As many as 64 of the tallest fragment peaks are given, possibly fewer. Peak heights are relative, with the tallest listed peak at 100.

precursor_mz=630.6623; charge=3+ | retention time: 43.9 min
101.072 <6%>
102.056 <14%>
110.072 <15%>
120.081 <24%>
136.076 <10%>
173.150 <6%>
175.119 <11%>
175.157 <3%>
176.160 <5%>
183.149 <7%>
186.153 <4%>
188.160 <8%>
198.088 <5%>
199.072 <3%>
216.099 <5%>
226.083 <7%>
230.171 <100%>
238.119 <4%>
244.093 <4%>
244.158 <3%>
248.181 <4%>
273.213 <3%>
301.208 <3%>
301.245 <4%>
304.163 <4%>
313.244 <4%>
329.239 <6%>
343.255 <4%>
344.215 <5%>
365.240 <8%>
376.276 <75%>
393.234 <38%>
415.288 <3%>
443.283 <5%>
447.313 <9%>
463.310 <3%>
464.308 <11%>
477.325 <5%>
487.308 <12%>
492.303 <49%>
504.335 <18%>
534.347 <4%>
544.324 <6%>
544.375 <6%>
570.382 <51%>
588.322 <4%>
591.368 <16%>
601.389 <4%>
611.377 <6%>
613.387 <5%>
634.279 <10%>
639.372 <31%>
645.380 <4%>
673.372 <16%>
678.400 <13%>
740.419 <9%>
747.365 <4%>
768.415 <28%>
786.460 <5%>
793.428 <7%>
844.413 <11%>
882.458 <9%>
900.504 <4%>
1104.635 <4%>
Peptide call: (tmt)-YVFENTNDSSQK(tmt)
Estimated probability: 99%
Mods: a TMT 6/10/11-plex tag on the N-terminus and a TMT 6/10/11-plex tag on K12
Formula: C77[13C]8H130N18[15N]2O28
Calculated mass: 1888.9573 Da
Bond coverage: 10 of 11
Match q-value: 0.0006
Protein match: Xin actin-binding repeat-containing protein 2 (Xirp2, Q4U4S6)
Position in protein: 315-326
Peaks accounted for: 101.072 -> Q immonium; 102.056 -> E immonium; 120.081 -> F immonium; 136.076 -> Y immonium; 198.088 -> int(NT-H2O); 216.099 -> int(NT); 226.083 -> int(EN-H2O); 230.171 -> whole tag; 244.093 -> int(EN); 244.158 -> y2-NH3^2+; 365.240 -> a1; 376.276 -> y1; 393.234 -> b1; 464.308 -> a2; 487.308 -> y2-NH3; 492.303 -> b2; 504.335 -> y2; 591.368 -> y3; 611.377 -> a3; 639.372 -> b3; 678.400 -> y4; 740.419 -> a4; 768.415 -> b4; 793.428 -> y5; 882.458 -> b5

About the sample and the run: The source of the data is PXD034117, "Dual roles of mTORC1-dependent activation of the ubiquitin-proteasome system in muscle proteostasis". Source species: Mus musculus. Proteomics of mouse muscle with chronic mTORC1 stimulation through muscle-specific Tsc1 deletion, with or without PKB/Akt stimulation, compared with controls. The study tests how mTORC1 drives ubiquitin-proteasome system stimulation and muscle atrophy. Experimental condition: material: skeletal muscle. Protease for the digest: trypsin. Instrument used: Q Exactive HF.